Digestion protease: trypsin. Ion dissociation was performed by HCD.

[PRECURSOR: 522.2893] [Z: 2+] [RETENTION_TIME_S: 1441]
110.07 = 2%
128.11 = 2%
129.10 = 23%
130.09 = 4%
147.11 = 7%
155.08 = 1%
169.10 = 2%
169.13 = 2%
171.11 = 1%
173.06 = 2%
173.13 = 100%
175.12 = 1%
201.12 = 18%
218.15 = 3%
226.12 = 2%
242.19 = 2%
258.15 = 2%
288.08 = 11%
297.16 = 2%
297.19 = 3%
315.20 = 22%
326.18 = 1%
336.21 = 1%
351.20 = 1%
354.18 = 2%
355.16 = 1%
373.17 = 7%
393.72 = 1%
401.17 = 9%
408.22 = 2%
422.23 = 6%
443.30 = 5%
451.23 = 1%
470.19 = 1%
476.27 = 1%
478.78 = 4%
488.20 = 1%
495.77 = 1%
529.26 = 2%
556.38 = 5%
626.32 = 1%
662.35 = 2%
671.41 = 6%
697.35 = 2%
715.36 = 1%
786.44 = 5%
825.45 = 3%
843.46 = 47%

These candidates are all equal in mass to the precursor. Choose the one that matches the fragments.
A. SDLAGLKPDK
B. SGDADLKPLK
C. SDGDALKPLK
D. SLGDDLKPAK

Candidate D. Ion types: b and y; matched: 2 for A, 2 for B, 2 for C and 16 for D.

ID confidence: 99%
Ions assigned:
m/z 129.10: y1-18
m/z 130.09: y1-17
m/z 147.11: y1
m/z 169.10: int PA
m/z 171.11: int LG
m/z 173.06: int GD
m/z 173.13: a2
m/z 201.12: b2
m/z 218.15: y2
m/z 242.19: int LK
m/z 258.15: b3
m/z 288.08: int GDD
m/z 297.19: y3-18
m/z 315.20: y3
m/z 336.21: y6^2
m/z 355.16: b4-18
m/z 373.17: b4
m/z 393.72: y7^2
m/z 401.17: int LGDD
m/z 422.23: y8^2
m/z 443.30: y4
m/z 470.19: b5-18
m/z 478.78: y9^2
m/z 488.20: b5
m/z 556.38: y5
m/z 671.41: y6
m/z 786.44: y7
m/z 825.45: y8-18
m/z 843.46: y8